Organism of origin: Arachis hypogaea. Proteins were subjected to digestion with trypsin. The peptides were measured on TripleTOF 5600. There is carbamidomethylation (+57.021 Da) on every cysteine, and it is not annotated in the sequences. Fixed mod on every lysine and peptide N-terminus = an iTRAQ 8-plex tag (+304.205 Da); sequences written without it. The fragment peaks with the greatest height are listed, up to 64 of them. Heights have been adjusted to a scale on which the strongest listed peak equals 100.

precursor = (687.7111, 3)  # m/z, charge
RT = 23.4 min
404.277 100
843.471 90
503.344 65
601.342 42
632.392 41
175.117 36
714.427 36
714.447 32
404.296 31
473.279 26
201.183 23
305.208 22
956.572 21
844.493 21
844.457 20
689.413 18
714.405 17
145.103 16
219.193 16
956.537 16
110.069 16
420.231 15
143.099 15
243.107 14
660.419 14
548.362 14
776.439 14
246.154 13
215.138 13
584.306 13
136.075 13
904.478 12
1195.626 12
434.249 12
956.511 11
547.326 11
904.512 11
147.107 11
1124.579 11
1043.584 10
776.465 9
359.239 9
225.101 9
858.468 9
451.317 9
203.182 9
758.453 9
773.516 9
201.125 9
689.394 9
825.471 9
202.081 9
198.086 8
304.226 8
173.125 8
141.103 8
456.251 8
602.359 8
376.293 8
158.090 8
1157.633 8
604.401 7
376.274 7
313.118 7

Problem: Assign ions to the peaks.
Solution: y_1 +R 175.117 | y_2 +A 246.154 | y_3 +L 359.239 | y_4 +N 473.279 | y_5 +Q 601.342 | y_6 +I 714.427 | y_7 +E 843.471 | y_8 +I 956.537 | y_9 +S 1043.584 | y_10 +N 1157.633 | b_1 +V 404.277 | b_2 +V 503.344 | b_3 +E 632.392 | b_4 +G 689.413 | b_5 +S 776.439 | b_6 +Q 904.512 | y_1-NH3 158.090 | y_4-NH3 456.251 | y_5-NH3 584.306 | y_7-H2O 825.471 | a_1 376.293 | a_3 604.401 | int SI 201.125 | int NS 202.081 | int QN 243.107

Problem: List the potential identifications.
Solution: VVEGSQNSIEIQNLAR, 99%